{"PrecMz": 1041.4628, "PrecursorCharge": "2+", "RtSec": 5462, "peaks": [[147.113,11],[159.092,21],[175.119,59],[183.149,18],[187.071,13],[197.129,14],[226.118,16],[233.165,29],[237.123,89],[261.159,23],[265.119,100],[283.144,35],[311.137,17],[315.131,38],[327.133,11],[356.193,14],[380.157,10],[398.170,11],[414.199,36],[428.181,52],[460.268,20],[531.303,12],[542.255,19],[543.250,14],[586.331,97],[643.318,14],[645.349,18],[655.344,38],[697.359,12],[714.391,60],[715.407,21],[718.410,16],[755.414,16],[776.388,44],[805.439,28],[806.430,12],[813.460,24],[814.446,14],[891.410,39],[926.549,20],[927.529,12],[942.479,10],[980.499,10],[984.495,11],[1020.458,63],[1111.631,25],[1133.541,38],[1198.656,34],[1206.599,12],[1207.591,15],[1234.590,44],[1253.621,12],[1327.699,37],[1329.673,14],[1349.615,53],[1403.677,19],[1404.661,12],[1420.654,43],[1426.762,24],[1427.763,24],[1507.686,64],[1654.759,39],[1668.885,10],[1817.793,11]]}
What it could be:
1. TYYFSADTLEDMNAWVR, probability 99%
Molecular formula: C94H132N22O30S
Monoisotopic mass: 2080.9200 Da
Mass error: -4.3 ppm
Matched intensity: 49%
Protein's organism: Mus musculus
Peak labels: 159.092 imm(W) | 175.119 y1 | 187.071 int AD | 237.123 a2 | 265.119 b2 | 283.144 int YF-CO | 311.137 int YF | 327.133 int YY | 398.170 int YFS | 428.181 b3 | 460.268 y3 | 531.303 y4 | 645.349 y5 | 776.388 y6 | 891.410 y7 | 1020.458 y8 | 1133.541 y9 | 1234.590 y10 | 1349.615 y11 | 1420.654 y12 | 1507.686 y13 | 1654.759 y14

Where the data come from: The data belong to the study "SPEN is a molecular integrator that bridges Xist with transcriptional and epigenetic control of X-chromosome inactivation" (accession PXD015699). The sample was prepared from Mus musculus. Conditions of this sample: material: nuclear extract; extract: GFP-trap immunoprecipitate. The protease here was trypsin. The measurements used Q Exactive HF-X as the mass spectrometer and HCD for fragmentation.